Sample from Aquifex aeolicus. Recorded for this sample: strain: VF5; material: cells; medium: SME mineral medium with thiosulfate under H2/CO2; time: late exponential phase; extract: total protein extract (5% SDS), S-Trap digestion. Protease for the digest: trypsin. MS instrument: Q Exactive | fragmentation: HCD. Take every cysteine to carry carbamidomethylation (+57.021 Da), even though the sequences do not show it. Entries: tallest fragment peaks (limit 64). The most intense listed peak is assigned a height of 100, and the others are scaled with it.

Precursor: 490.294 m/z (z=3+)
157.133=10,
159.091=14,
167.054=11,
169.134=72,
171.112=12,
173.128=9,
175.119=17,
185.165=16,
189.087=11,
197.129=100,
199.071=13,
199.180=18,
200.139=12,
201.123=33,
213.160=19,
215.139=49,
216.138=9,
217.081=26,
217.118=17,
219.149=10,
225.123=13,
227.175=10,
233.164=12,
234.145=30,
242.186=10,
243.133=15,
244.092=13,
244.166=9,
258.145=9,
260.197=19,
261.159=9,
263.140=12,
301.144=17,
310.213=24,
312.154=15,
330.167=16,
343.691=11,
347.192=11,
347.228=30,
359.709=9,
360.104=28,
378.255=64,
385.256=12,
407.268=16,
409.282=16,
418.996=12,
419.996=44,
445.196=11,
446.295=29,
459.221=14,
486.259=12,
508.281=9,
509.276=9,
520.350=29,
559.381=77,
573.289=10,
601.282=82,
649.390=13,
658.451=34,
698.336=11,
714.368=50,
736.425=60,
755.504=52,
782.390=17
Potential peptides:
#1 IKDEDIPVLVLSK (99%)
PTMs: none
Elemental formula: C67H117N15O21
Matched intensity: 43%
Measured neutral mass: 1467.860 Da
Specificity: one end was not made by the enzyme
Residues whose order the peaks leave open: I1-K2, D3-E4, S12-K13
Marked peaks:
215.139,y4-NH3^2+
217.118,y2-NH3
234.145,y2
242.186,b2
301.144,b5^2+
310.213,internal-IPV
347.228,y3
360.104,internal-DED
378.255,y7^2+
409.282,internal-PVLV
446.295,y4
486.259,b4
559.381,y5
573.289,a5
601.282,b5
658.451,y6
714.368,b6
755.504,y7